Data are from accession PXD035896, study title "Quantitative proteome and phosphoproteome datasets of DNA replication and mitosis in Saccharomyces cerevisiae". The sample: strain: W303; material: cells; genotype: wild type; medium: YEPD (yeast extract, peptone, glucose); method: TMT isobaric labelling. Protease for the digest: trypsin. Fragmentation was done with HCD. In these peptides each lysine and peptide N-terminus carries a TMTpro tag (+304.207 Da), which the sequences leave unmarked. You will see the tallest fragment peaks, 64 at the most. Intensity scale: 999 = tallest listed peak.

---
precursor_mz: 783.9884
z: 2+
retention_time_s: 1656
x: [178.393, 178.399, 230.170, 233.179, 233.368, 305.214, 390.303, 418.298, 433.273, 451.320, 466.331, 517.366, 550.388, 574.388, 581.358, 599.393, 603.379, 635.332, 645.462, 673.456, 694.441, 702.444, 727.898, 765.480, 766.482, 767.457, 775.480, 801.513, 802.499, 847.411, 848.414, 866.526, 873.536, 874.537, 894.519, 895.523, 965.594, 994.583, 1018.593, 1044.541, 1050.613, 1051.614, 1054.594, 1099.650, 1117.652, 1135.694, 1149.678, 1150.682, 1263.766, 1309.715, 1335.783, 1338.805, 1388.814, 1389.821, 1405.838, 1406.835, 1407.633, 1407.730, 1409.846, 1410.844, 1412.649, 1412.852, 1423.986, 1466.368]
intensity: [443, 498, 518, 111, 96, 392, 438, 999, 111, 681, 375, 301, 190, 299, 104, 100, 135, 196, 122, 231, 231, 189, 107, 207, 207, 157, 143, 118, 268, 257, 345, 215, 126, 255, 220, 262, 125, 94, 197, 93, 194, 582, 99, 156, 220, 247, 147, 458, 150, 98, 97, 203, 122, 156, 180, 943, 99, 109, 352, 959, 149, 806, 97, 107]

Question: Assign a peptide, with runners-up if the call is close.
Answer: LVGVEAGSVK [confident]

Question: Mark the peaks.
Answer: 305.214 cleaved tag; 390.303 a1; 418.298 b1; 451.320 y1; 517.366 b2; 550.388 y2; 574.388 b3; 645.462 a4; 673.456 b4; 694.441 y4; 765.480 y5; 766.482 y5 13C; 775.480 parent-NH3^2; 802.499 b5; 873.536 b6; 894.519 y6; 1050.613 y8; 1149.678 y9

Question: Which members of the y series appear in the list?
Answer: y1, y2, y4, y5, y6, y8 and y9.

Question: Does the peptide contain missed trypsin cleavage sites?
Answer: The peptide contains none.

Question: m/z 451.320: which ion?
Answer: The annotation at m/z 451.320 is y1, which stands for the last residue (K), charge 1+.